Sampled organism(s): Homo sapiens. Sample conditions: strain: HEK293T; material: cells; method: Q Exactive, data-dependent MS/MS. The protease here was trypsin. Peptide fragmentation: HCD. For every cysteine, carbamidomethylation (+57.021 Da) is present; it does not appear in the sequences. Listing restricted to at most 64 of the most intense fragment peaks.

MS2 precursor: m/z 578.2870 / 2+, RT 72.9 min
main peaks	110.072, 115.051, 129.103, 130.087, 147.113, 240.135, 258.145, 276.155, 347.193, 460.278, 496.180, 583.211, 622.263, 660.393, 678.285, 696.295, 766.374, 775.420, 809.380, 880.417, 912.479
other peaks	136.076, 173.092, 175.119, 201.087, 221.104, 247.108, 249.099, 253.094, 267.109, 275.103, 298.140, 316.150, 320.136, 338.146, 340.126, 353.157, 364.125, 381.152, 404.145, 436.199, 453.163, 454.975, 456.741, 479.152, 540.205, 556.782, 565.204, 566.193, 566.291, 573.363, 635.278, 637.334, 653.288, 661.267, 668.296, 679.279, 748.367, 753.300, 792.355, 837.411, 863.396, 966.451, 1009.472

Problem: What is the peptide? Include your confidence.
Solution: (carb)-AEHDSILAEK (prob. 0.99)

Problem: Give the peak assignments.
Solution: 110.072 immonium H | 115.051 b1 | 129.103 y1-H2O | 130.087 y1-NH3 | 147.113 y1 | 173.092 int AE-CO | 201.087 int AE | 249.099 int EH-H2O | 253.094 int HD | 258.145 y2-H2O | 267.109 int EH | 276.155 y2 | 298.140 int DSI-H2O | 316.150 int DSI | 340.126 int HDS | 347.193 y3 | 353.157 a3 | 381.152 b3 | 456.741 y8++ | 460.278 y4 | 496.180 b4 | 565.204 b5-H2O | 573.363 y5 | 583.211 b5 | 660.393 y6 | 668.296 a6 | 678.285 b6-H2O | 696.295 b6 | 775.420 y7 | 809.380 b7 | 880.417 b8 | 912.479 y8